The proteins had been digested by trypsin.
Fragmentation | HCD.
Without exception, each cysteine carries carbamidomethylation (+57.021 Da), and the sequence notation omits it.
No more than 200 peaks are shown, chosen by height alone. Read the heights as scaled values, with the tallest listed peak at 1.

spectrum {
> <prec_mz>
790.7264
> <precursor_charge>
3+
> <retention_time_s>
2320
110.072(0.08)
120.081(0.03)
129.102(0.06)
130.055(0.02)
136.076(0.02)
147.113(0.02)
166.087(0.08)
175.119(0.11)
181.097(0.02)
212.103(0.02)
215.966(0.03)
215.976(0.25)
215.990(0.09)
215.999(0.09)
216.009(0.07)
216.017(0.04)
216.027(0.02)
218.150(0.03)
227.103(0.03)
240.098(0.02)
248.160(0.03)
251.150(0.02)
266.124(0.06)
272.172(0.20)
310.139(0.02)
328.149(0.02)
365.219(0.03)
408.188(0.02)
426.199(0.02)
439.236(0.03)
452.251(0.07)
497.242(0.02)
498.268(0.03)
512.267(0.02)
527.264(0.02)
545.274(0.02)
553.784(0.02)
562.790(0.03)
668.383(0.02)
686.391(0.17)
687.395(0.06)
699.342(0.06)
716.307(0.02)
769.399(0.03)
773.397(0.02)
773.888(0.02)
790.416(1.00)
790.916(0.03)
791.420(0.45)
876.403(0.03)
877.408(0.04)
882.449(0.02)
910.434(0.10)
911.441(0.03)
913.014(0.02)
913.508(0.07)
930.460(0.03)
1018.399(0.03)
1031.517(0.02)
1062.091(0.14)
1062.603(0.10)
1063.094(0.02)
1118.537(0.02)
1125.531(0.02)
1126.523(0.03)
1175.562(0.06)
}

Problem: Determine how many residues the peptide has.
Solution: Length: 23 residues.

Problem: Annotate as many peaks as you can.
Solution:
147.113 y1
248.160 y2
686.391 y6
930.460 y8
1031.517 y9
1118.537 y10
1175.562 y11
699.342 b6
910.434 b9
512.267 b10++
562.790 b11++
129.102 y1-H2O
668.383 y6-H2O
553.784 b11-H2O++
882.449 a9
212.103 int. PGG
439.236 int. PPML
687.395 y6 isotope
911.441 b9 isotope

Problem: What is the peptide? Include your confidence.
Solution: LGQERDPGGITAGSTDEPPMLTK, probability 99%

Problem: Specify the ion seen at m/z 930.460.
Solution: Peak at m/z 930.460, assigned y8: the last 8 residues (DEPPMLTK), charge 1+.

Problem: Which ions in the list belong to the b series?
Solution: b6, b9, b10 and b11.

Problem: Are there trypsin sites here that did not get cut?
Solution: The number of missed sites is 1: after R5.